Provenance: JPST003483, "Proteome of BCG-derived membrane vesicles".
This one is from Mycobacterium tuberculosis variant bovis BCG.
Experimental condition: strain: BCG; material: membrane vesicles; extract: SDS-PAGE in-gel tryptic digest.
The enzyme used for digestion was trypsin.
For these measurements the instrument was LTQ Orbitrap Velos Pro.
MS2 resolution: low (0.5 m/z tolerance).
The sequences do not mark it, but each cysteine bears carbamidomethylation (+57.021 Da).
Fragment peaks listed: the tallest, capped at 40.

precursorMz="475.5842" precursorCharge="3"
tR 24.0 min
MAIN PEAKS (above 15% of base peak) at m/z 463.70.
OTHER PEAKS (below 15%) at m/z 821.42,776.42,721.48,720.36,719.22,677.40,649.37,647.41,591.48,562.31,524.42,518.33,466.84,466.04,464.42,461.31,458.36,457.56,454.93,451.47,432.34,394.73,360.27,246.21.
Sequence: KLYLEESTTNAR [fairly confident]
PTMs: none; Bond coverage: 4 of 11; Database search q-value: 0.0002; Species: Mycobacterium tuberculosis; Measured neutral mass: 1423.731 Da
Peak annotations: 360.27 is y3, 461.31 is y4, 562.31 is y5, 649.37 is y6, 776.42 is b6